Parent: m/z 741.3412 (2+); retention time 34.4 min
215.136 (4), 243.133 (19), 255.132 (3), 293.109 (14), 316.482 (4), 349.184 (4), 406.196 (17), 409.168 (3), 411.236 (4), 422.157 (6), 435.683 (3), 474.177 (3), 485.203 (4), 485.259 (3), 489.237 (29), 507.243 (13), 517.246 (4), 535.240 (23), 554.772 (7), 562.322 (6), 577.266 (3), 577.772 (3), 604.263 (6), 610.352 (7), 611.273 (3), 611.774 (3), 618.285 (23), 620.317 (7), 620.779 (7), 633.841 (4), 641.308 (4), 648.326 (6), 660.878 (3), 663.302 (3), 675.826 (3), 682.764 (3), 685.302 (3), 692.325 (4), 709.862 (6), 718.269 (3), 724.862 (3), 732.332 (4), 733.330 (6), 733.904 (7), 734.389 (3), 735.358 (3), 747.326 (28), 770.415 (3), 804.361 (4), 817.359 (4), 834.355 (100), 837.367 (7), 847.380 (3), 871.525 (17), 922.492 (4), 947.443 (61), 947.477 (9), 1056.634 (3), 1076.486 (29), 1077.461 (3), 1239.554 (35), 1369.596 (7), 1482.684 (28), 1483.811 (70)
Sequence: IEYELSEEGQER
Posterior probability: 0.99
Mods: none
Chemical formula: C62H96N16O26
Explained intensity: 57%
Cleavages seen: 7 of 11
Fragment matches:
215.136 4 a2
243.133 19 b2
255.132 3 none
293.109 14 none
316.482 4 none
349.184 4 none
406.196 17 b3
409.168 3 y7-NH3++
411.236 4 none
422.157 6 int(EYE)
435.683 3 none
474.177 3 none
485.203 4 none
485.259 3 none
489.237 29 y4
507.243 13 a4
517.246 4 none
535.240 23 b4
554.772 7 none
562.322 6 none
577.266 3 none
577.772 3 none
604.263 6 none
610.352 7 none
611.273 3 y10-H2O++
611.774 3 y10-NH3++
618.285 23 y5
620.317 7 none
620.779 7 none
633.841 4 none
641.308 4 none
648.326 6 b5
660.878 3 none
663.302 3 none
675.826 3 none
682.764 3 none
685.302 3 none
692.325 4 none
709.862 6 none
718.269 3 none
724.862 3 none
732.332 4 parent-H2O++
733.330 6 none
733.904 7 none
734.389 3 none
735.358 3 b6
747.326 28 y6
770.415 3 none
804.361 4 none
817.359 4 none
834.355 100 y7
837.367 7 none
847.380 3 none
871.525 17 none
922.492 4 none
947.443 61 y8
947.477 9 none
1056.634 3 none
1076.486 29 y9
1077.461 3 none
1239.554 35 y10
1369.596 7 none
1482.684 28 none
1483.811 70 none

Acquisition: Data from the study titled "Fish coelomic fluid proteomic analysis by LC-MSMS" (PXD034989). Proteins were digested with trypsin. Acquisition instrument: timsTOF Pro.